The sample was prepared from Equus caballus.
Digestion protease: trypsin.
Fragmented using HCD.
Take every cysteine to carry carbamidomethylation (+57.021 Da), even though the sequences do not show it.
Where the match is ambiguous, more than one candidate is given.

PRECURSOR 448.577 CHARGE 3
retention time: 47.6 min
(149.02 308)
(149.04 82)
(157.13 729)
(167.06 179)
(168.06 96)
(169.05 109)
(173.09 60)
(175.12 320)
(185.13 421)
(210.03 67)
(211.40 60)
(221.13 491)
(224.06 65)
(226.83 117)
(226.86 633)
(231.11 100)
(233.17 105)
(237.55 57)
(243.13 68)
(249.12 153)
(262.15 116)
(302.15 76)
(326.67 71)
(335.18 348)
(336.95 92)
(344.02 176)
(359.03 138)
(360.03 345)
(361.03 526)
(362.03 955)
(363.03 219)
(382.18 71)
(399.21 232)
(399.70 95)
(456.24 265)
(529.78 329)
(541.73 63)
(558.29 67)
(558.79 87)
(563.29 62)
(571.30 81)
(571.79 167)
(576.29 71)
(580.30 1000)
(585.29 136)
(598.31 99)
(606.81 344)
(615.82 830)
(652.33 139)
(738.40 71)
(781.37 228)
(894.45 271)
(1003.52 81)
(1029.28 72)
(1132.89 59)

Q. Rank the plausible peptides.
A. LATFLENRHSR (0.99)

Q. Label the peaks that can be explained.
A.
y9++ 580.30
y10++ 615.82
a2+ 157.13
int(TF-CO) 221.13
b2+ 185.13
y5++ 335.18
y10-H2O++ 606.81
y8++ 529.78
y1+ 175.12
y7++ 456.24
y3+ 399.21
y6-NH3+ 781.37
y9-NH3++ 571.79
int(TF) 249.12
y5-NH3+ 652.33
y2+ 262.15
int(TF-H2O) 231.11
y6++ 399.70
y9-H2O++ 571.30
y5-NH3++ 326.67
y3-NH3+ 382.18
int(LE) 243.13
int(AT) 173.09

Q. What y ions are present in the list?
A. y1, y2, y3, y5, y6, y7, y8, y9 and y10.

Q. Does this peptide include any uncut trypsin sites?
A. It contains 1, located after R8.